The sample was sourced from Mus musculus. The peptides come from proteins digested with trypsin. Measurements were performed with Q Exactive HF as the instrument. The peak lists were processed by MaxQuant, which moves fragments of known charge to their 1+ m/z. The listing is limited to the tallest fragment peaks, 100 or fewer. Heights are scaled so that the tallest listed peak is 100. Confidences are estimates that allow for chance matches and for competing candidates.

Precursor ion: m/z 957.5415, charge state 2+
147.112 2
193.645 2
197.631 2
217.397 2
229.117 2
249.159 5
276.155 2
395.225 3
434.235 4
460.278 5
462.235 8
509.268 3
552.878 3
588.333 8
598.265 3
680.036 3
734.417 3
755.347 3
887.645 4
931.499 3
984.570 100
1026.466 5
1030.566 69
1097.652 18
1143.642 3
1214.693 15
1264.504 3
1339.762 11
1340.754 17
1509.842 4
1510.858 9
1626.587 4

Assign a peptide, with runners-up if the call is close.
LYQGINQLPSVIQALEK (confidence 99%)

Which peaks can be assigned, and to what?
- 147.112: y(1)
- 276.155: y(2)
- 460.278: y(4)
- 588.333: y(5)
- 984.570: y(9)
- 1097.652: y(10)
- 1339.762: y(12)
- 1509.842: y(14)
- 462.235: b(4)
- 249.159: a(2)
- 1340.754: y(12) iso1